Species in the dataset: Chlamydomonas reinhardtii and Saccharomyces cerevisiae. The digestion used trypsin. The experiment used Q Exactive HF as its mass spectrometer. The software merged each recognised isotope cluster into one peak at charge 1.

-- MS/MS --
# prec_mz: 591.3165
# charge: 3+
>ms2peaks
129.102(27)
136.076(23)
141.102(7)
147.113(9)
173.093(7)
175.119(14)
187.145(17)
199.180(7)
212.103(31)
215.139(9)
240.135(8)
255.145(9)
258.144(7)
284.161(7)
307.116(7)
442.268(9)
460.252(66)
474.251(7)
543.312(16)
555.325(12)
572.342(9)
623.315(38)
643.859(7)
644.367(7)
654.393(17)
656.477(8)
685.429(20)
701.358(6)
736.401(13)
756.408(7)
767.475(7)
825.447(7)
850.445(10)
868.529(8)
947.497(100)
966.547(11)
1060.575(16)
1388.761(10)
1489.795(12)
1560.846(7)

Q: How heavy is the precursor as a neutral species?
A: 1770.928 Da, obtained as 3 × (m/z − 1.00728).

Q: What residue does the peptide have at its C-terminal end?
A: The residue is arginine (R).

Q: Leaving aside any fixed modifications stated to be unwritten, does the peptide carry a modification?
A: Modifications to report: none.

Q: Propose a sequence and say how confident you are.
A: {"GGPATAEKLPNIYPSTR": "99%"}

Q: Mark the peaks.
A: 136.076 Imm-Y; 173.093 AT internal; 175.119 y1; 212.103 b3; 240.135 EK-H2O internal; 258.144 EK internal; 442.268 AEKL internal; 460.252 y4; 474.251 y8++; 623.315 y5; 736.401 y6; 825.447 b9; 850.445 y7; 947.497 y8; 1060.575 y9; 1388.761 y12; 1489.795 y13; 1560.846 y14

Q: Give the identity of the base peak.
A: Ion: y8. m/z: 947.497. Corresponds to the last 8 residues (PNIYPSTR), charge 1+.

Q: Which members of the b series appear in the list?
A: b3 and b9.

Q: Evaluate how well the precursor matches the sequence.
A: The calculated value is m/z 591.3161, and the resulting error is +0.7 ppm.